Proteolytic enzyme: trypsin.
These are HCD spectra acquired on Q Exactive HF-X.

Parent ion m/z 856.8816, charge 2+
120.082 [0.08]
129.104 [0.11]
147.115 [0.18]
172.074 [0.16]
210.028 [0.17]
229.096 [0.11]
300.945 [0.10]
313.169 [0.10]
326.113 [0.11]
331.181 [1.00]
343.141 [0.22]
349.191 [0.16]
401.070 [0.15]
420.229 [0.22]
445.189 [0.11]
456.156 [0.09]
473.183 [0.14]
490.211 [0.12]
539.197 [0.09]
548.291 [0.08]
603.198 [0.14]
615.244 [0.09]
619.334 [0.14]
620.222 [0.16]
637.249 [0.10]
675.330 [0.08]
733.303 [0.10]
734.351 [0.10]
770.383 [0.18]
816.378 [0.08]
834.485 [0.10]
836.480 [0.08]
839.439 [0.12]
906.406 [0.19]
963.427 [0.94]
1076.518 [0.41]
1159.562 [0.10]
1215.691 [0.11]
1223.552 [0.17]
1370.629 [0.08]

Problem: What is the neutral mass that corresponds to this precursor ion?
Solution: 1711.749 Da, obtained as 2 × (m/z − 1.00728).

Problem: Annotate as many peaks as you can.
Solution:
ion	m/z
immonium F	120.082
y1-H2O	129.104
y1	147.115
b2	172.074
b3	229.096
b4-NH3	326.113
y2-H2O	331.181
b4	343.141
y2	349.191
y3	420.229
y8-NH3^2	445.189
b5-NH3	473.183
b5	490.211
y4	548.291
y5	619.334
b6-NH3	620.222
b6	637.249
b7-NH3	733.303
y6	734.351
y8	906.406
y9	963.427
y10	1076.518
y11	1223.552
y12	1370.629

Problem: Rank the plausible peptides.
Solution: NGGNFM[+15.9949]IGGDDAQAW[+15.9949]K [90%]

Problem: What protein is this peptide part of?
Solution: Decarboxylating 6-phosphogluconate dehydrogenase (gnd, A0AB35G114, Leuconostoc gelidum), residues 131 to 146.